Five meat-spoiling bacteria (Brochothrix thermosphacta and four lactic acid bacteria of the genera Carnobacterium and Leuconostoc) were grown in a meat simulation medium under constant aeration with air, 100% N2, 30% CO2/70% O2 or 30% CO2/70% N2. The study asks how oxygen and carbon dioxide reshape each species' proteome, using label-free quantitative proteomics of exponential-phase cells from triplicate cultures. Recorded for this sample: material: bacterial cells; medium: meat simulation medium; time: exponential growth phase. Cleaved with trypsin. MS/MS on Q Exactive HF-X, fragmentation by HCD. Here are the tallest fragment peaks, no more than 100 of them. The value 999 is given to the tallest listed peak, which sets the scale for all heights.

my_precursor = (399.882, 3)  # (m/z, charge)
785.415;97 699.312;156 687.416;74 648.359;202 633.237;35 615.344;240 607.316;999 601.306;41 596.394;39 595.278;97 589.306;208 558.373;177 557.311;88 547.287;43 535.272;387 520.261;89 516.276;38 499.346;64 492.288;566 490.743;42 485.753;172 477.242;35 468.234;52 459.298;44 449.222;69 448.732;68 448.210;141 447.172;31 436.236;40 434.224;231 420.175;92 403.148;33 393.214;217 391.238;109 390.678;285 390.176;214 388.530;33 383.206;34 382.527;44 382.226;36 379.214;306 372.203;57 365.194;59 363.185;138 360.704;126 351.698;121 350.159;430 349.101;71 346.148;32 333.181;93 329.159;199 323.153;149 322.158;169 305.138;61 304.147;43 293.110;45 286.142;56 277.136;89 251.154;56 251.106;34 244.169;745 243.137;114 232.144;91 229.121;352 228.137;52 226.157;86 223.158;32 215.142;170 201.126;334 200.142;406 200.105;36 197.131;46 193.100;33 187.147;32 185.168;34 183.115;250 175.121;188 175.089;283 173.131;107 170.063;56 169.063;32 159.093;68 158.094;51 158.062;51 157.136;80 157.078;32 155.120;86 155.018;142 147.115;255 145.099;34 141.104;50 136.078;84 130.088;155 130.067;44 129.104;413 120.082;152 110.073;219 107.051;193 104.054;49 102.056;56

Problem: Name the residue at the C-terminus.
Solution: Arginine [R].

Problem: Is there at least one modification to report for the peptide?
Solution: Nope.

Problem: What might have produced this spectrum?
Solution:
  NLGQHLTAMGR: 0.99

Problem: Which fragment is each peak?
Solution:
175.121,y1
232.144,y2
363.185,y3
434.224,y4
535.272,y5
648.359,y6
785.415,y7
393.214,y7++
485.753,y9++
228.137,b2
158.094,y1-NH3
448.732,y8-NH3++
477.242,y9-NH3++
200.142,a2
104.054,immonium M
110.073,immonium H

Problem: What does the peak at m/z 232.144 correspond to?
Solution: The peak at m/z 232.144 comes from y2, that is, the last 2 residues (GR), charge 1+.

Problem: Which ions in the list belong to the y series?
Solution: y1, y2, y3, y4, y5, y6, y7 and y9.

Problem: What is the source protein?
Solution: Formate--tetrahydrofolate ligase (fhs, A0AB35FYW7, Leuconostoc gelidum), residues 358 to 368; the same sequence is also encoded elsewhere (other genes: 1).